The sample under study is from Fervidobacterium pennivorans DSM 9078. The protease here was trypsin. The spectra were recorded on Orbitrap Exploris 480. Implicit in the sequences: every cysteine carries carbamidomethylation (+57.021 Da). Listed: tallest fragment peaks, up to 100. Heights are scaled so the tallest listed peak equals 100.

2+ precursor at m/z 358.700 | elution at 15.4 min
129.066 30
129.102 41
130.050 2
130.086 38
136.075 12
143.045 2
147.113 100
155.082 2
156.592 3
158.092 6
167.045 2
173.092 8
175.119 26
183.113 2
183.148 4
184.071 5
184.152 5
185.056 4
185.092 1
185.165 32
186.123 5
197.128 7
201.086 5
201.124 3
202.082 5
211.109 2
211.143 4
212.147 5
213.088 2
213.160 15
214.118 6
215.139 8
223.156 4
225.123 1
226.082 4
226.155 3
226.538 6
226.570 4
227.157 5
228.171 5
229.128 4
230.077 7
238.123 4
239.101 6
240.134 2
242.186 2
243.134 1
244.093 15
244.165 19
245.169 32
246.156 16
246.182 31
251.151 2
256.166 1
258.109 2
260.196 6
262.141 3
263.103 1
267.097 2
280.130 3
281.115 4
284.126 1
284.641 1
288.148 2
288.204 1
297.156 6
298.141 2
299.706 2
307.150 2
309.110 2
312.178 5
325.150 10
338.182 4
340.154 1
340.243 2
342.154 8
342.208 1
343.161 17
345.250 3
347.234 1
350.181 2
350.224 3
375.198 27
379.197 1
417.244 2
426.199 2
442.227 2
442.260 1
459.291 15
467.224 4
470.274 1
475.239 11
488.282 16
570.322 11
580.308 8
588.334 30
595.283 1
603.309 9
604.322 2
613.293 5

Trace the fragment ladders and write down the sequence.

From precursor m/z 358.700 and charge 2+, the neutral mass comes to 715.385 Da.

y ions read from the C-terminal end; the starting point is water plus a proton (19.018):
y1 147.113: +128.095 = K
y2 246.182: +99.069 = V
y3 345.250: +99.068 = V
y4 459.291: +114.041 = N
y5 588.334: +129.043 = E
From the last y ion to the intact peptide (MH+): 128.06 = a gap that could be Q, or A + G

b ladder as read from the N-terminus, with a proton (1.007) as the base:
b ion 129.066: +128.059 = a gap that could be Q, or A + G
b ion 258.109: +129.043 = E

The steps fix [128.059 Da]ENVVK, where a mass stands for residues that they leave open.

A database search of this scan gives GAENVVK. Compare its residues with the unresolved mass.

The gap of 128.059 is GA, calculated 128.059.
Its calculated mass is 715.386 Da, and the precursor gives 715.385.

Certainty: 98%
Fragment ions:
mz,ion
129.066,b2
129.102,y1-H2O
130.086,y1-NH3
147.113,y1
228.171,y2-H2O
246.182,y2
258.109,b3
325.150,int ENV-H2O
343.161,int ENV
345.250,y3
442.227,int ENVV
442.260,y4-NH3
459.291,y4
570.322,y5-H2O
588.334,y5